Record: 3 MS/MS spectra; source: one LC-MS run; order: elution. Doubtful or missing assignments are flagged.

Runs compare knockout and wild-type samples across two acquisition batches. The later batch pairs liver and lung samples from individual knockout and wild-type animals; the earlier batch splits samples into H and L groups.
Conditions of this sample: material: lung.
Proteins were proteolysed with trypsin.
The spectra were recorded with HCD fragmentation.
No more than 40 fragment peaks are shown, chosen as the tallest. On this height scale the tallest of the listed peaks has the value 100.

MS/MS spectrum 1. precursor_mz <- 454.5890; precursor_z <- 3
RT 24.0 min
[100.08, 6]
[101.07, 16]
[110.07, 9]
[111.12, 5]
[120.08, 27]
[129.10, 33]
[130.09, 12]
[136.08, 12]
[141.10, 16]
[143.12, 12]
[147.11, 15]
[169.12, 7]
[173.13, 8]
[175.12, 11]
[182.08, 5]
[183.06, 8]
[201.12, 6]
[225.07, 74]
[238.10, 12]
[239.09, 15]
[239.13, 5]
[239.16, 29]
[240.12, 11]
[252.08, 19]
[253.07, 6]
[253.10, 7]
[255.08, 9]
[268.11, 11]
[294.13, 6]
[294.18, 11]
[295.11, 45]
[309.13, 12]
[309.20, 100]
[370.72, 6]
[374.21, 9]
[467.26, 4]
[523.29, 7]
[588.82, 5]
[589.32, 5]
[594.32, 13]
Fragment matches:
147.11: y1 +K
294.18: y2 +F
523.29: y4 +TQ
594.32: y5 +A
588.82: y10^2+
129.10: y1-H2O
130.09: y1-NH3
101.07: imm(Q)
120.08: imm(F)
589.32: y10^2+ M+1
Possible sequences:
1. (+57.02)-KRPETVATQFK - 0.30
2. K(+57.02)RPETVATQFK - 0.05
The site of the modification is ambiguous.

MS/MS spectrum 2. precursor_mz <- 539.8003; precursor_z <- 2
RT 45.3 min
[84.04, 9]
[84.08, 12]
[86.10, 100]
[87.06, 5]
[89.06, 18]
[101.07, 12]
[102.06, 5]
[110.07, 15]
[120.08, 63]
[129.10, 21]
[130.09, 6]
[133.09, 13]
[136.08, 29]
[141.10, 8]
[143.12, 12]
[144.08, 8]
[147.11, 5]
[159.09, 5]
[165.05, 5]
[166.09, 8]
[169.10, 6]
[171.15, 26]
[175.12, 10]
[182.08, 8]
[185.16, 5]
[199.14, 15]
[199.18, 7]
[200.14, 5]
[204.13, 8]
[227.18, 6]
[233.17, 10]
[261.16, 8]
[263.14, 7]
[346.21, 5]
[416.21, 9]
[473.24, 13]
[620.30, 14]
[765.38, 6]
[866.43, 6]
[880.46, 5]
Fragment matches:
147.11: y1 +K
416.21: y3 +PD(+57.02)
473.24: y4 +G
620.30: y5 +F
880.46: y7 +FI
199.14: b2 +VV
346.21: b3 +F
129.10: y1-H2O
130.09: y1-NH3
171.15: a2
233.17: FI-CO internal
261.16: FI internal
84.08: imm(K-NH3)
86.10: imm(L/I)
120.08: imm(F)
Possible sequences:
1. VVFIFGPD(+57.02)K - 0.75

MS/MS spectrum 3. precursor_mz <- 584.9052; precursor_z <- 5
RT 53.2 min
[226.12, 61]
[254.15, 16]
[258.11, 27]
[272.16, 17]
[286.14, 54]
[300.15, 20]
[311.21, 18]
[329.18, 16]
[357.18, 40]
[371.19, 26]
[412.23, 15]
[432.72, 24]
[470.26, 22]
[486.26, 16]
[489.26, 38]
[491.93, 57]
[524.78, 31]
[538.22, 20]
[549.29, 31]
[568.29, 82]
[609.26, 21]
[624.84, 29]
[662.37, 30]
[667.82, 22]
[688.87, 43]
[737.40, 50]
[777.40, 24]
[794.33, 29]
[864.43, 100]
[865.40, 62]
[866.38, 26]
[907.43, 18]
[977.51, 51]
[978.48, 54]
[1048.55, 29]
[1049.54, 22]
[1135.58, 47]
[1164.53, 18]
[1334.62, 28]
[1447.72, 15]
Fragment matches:
412.23: y3 +AH(+57.02)K
549.29: y4 +H
662.37: y5 +L
777.40: y6 +D
864.43: y7 +S
432.72: y7^2+
977.51: y8 +L
489.26: y8^2+
1048.55: y9 +A
524.78: y9^2+
1135.58: y10 +S
568.29: y10^2+
624.84: y11^2+ +L
688.87: y13^2+ +GA
737.40: y14^2+ +P
491.93: y14^3+
286.14: b3 +VAD
357.18: b4 +A
470.26: b5 +L
1334.62: b14
667.82: b14^2+
1447.72: b15 +L
329.18: a4
226.12: PGA internal
254.15: ALS-H2O internal
258.11: ADA internal
272.16: ALS internal
300.15: DAL internal
371.19: ADAL internal
Possible sequences:
1. VADALANAAGHLDDLPGALSALSDLHAH(+57.02)K - 0.60
2. VADALANAAGHLDDLPGALSALSDLH(+57.02)AHK - 0.10
The site of the modification is ambiguous.